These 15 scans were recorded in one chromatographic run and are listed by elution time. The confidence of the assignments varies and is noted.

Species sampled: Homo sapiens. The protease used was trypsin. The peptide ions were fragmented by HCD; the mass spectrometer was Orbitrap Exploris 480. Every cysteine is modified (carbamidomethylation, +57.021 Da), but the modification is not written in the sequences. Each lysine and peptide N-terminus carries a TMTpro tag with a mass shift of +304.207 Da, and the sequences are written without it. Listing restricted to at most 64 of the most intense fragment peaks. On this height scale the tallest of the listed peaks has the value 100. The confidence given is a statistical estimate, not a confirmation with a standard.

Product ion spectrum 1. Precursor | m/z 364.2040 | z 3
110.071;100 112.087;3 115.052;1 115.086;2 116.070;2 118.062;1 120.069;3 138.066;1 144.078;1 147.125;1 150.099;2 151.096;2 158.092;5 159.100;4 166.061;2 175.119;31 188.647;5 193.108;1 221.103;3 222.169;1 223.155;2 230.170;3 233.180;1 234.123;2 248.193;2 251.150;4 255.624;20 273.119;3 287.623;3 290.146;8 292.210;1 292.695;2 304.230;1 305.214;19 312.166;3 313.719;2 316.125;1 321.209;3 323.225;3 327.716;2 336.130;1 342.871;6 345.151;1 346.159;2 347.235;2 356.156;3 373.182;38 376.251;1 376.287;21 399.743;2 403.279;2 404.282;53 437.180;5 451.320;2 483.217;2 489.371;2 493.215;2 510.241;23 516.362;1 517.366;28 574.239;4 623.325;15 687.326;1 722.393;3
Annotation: no ion series assigned
Proposed sequence: unidentified

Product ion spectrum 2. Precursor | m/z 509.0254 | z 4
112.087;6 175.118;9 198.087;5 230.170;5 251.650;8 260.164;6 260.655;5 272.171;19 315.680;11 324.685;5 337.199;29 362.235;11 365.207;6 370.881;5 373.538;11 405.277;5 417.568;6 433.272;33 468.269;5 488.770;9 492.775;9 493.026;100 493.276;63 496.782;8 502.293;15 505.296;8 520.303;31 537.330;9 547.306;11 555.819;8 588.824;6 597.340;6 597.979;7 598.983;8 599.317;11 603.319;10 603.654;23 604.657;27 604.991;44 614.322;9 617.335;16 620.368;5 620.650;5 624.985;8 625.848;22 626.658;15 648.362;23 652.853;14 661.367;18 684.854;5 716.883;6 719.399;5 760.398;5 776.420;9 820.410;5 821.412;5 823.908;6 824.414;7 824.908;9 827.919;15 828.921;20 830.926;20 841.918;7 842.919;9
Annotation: no ion series assigned
Proposed sequence: unknown

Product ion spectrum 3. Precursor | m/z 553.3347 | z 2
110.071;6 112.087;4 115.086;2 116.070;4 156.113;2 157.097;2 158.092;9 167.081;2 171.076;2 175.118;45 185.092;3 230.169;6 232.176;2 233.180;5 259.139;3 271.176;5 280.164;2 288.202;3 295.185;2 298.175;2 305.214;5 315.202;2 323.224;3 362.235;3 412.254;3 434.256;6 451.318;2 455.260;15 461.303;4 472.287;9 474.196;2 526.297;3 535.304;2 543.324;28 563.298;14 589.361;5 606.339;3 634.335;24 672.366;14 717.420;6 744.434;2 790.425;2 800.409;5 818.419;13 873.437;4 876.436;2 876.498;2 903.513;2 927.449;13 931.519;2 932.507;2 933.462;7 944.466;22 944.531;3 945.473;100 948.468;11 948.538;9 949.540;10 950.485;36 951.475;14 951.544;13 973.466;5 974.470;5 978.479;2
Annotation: y_1 +R = 175.12, y_6 = 744.43, b_1 +G = 362.24, b_2 +V = 461.30, b_3 +Q = 589.36, b_4 +Q = 717.42, y_1-NH3 = 158.09, y_2-NH3 = 259.14, imm R-NH3 = 112.09, cleaved tag = 305.21
Proposed sequence: GVQQLTR [possible]

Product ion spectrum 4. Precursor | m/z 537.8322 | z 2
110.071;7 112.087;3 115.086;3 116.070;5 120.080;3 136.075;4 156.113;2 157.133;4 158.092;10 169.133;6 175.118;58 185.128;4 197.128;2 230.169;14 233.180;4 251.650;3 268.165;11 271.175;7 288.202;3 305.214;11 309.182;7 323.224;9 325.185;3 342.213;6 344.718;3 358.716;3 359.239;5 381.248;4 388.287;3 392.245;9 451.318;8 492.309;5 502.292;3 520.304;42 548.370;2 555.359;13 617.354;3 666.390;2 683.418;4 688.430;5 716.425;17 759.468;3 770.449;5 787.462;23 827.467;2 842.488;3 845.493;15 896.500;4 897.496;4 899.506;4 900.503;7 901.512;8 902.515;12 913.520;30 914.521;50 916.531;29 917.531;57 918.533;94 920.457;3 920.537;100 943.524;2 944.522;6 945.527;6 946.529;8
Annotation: y_1 +R = 175.12, y_2 +L = 288.20, y_3 +A = 359.24, y_5 +PV = 555.36, y_6 +Q = 683.42, y_6^2 = 342.21, b_1 +S = 392.25, b_2 +Q = 520.30, b_3 +P = 617.35, b_4 +V = 716.43, b_5 +A = 787.46, y_1-NH3 = 158.09, y_2-NH3 = 271.18, y_6-NH3 = 666.39, b_2-H2O = 502.29, a_2 = 492.31, a_4 = 688.43, a_5 = 759.47, int(PVA) = 268.17, int(QPV) = 325.19, int(PVAL) = 381.25, imm R-NH3 = 112.09, cleaved tag = 305.21
Proposed sequence: SQPVALR [probable]
Mass error: -1.8 ppm | Bonds covered: 6 of 6 | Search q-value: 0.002 | Protein's organism: Homo sapiens | Order taken from the database: none

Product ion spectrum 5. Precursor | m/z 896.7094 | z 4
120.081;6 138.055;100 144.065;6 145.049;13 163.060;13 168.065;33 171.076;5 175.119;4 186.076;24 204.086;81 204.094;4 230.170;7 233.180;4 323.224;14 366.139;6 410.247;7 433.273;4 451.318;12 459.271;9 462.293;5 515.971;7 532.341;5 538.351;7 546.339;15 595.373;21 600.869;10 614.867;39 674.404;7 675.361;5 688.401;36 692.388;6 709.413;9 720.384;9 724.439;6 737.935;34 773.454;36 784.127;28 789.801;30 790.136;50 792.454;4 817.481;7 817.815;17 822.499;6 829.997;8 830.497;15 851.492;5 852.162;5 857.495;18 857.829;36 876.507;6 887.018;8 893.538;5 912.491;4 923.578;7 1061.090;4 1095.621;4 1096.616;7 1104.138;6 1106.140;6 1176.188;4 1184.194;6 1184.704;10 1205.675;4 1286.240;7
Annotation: no ion series assigned
Proposed sequence: unassigned

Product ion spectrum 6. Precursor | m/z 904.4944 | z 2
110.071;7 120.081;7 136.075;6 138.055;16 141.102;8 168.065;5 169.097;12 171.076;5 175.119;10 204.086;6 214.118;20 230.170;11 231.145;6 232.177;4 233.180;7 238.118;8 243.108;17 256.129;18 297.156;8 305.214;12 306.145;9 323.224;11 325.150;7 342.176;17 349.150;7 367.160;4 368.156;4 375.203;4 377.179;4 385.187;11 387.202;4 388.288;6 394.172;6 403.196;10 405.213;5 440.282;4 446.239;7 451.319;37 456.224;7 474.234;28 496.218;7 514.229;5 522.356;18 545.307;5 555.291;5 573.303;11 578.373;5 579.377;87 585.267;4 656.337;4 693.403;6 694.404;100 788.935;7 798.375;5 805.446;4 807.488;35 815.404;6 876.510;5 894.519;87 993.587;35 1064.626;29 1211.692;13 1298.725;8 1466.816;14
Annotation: no ion series assigned
Proposed sequence: unknown

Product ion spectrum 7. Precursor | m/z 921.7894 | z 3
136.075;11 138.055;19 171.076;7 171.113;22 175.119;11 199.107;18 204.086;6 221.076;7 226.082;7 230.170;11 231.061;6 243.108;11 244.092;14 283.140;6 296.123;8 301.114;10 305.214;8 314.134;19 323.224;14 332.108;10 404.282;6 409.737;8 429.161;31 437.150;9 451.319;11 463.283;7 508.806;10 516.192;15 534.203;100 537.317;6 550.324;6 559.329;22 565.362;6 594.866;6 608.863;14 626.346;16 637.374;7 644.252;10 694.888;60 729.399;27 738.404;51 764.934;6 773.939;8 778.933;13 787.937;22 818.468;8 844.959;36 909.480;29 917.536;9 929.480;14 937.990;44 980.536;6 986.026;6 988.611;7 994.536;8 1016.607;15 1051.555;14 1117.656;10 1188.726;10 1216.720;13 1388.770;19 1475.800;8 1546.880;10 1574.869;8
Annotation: no ion series assigned
Proposed sequence: none found

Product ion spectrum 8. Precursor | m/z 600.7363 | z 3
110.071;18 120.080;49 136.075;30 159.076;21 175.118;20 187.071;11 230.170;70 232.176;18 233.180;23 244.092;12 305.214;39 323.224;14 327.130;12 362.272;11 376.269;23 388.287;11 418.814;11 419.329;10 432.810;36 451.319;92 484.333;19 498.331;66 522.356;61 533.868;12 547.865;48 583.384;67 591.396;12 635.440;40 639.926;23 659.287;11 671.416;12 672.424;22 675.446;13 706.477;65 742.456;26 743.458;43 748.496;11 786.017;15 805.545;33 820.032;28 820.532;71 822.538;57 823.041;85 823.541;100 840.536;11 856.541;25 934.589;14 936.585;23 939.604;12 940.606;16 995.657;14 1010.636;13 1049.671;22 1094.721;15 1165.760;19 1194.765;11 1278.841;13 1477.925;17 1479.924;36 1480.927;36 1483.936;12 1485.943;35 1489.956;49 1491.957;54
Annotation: no ion series assigned
Proposed sequence: no confident match

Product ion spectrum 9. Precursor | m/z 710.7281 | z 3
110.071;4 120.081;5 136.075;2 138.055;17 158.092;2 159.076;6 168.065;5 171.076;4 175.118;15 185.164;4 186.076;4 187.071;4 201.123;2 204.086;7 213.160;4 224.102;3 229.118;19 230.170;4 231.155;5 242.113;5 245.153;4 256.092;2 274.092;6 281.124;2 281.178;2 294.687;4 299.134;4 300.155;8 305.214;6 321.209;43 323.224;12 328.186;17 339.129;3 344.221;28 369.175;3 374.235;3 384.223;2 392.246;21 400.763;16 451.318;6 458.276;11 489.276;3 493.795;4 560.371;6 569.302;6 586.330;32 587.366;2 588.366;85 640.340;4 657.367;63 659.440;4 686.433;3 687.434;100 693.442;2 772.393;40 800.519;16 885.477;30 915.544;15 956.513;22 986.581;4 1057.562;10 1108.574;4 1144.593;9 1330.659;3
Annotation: no ion series assigned
Proposed sequence: unassigned

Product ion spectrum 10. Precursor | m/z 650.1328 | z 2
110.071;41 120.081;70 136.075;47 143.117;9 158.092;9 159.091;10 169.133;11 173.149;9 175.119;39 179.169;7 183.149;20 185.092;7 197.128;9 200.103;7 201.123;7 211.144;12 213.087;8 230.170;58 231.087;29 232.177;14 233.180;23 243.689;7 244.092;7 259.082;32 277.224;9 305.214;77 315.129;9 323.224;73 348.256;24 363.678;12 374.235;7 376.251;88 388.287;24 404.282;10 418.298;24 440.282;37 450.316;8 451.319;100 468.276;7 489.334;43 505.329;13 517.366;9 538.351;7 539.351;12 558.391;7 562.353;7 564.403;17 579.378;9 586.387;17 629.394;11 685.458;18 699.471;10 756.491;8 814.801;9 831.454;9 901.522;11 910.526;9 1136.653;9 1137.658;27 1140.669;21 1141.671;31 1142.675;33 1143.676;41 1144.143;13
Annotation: no ion series assigned
Proposed sequence: unknown

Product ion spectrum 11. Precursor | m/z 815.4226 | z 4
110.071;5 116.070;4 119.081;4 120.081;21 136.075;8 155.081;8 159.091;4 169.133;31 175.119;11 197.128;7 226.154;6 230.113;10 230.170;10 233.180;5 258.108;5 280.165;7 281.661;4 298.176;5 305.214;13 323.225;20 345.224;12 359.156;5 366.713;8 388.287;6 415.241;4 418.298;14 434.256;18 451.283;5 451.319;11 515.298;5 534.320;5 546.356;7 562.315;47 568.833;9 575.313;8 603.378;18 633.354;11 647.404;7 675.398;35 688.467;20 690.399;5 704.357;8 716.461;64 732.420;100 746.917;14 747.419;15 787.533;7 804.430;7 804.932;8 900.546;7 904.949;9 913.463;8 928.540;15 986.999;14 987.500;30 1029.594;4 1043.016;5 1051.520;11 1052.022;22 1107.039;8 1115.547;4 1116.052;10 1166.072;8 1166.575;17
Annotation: no ion series assigned
Proposed sequence: no peptide assigned

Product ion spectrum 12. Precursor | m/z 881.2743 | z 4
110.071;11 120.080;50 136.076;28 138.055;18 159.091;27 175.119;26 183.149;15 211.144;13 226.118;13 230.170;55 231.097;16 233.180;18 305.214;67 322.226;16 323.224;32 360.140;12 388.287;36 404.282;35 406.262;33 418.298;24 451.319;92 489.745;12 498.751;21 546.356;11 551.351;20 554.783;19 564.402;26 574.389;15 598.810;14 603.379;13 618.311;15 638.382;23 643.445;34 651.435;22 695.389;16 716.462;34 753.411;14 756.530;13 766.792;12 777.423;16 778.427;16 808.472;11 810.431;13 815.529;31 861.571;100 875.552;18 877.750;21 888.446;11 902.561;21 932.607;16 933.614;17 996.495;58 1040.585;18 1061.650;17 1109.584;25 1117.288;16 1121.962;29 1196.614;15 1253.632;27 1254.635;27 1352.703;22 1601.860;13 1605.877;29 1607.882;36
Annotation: no ion series assigned
Proposed sequence: unidentified

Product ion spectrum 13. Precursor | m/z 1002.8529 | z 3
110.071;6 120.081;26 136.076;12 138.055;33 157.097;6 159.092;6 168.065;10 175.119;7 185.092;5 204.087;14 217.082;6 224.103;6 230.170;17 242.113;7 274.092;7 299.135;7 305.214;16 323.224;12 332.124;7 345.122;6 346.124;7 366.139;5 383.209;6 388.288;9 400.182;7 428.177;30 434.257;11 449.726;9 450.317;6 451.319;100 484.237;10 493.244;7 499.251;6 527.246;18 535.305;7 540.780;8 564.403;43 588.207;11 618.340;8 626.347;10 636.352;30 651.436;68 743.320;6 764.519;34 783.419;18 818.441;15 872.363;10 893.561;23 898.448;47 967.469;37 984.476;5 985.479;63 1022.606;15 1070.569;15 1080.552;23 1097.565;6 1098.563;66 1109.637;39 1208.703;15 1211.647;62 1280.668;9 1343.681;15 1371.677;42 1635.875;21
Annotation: no ion series assigned
Proposed sequence: no confident match

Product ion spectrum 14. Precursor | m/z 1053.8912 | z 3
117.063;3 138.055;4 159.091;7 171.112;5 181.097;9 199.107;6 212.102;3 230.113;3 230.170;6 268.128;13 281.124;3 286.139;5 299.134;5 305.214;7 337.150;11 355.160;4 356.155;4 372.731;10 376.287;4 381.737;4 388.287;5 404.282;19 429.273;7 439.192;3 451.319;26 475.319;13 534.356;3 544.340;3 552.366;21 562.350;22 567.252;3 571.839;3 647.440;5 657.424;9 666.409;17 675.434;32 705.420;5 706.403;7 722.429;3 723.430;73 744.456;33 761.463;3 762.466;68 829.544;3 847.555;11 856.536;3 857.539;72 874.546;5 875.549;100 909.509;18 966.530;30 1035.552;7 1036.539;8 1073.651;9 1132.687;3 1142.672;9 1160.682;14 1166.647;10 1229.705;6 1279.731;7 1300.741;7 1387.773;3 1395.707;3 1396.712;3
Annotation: no ion series assigned
Proposed sequence: unidentified

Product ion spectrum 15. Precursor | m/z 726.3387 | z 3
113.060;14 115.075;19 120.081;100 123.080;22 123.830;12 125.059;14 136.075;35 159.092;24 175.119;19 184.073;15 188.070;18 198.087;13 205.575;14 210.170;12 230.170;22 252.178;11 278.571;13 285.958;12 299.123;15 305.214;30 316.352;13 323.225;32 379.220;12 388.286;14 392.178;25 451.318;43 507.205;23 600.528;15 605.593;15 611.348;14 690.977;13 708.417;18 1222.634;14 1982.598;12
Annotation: no ion series assigned
Proposed sequence: no reliable match